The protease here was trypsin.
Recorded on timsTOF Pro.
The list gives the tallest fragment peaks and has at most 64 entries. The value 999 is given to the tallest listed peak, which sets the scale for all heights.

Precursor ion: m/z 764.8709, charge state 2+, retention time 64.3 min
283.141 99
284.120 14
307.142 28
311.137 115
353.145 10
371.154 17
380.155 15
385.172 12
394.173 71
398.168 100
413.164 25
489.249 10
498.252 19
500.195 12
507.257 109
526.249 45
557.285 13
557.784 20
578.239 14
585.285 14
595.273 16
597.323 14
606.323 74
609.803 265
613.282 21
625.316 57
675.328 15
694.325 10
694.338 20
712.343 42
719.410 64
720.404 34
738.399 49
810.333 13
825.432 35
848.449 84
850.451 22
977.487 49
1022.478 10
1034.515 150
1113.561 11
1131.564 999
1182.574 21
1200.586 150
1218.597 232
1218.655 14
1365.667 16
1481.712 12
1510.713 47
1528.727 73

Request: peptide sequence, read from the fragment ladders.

The precursor sits at m/z 764.8709 with charge 2+, so the neutral mass is 1527.727 Da.

For the y series, read from the C-terminus and start from water plus a proton (19.018):
y2 307.142: +288.124 = tentatively C(+57.02) + K, order unknown
y3 394.173: +87.031 = S
y4 507.257: +113.084 = L/I
y5 606.323: +99.066 = V
y6 719.410: +113.087 = L/I
y7 848.449: +129.039 = E
y8 977.487: +129.038 = E
y9 1034.515: +57.028 = G
y10 1131.564: +97.049 = P
y11 1218.597: +87.033 = S
y12 1365.667: +147.070 = F
From the last y ion up to MH+: 163.07 = Y

The b ions, taken from the N-terminus, build up from a proton (1.007):
b2 311.137: +310.130 = tentatively F + Y, order unknown
b3 398.168: +87.031 = S
b(n) 810.333: +412.165 = residues not identified by this step
b(n) 1022.478: +212.145 = tentatively L/I + V, order unknown

Partial sequence: YFSPGEELVLS{288.124}. I and L are not distinguished.

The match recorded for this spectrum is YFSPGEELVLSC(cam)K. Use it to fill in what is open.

C(cam)K weighs 288.126, for the gap of 288.124.
Total: 1527.728 Da calculated, 1527.727 Da from the precursor.

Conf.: 0.99
Annotation:
283.141 a2
284.120 int(PGE)
307.142 y2
311.137 b2
371.154 int(SPGE)
380.155 b3-H2O
394.173 y3
398.168 b3
413.164 int(PGEE)
489.249 y8 2+
507.257 y4
526.249 int(PGEEL)
557.285 y10-H2O 2+
606.323 y5
609.803 y11 2+
625.316 int(PGEELV)
719.410 y6
810.333 b7
848.449 y7
977.487 y8
1022.478 b9
1034.515 y9
1113.561 y10-H2O
1131.564 y10
1200.586 y11-H2O
1218.597 y11
1365.667 y12
1528.727 parent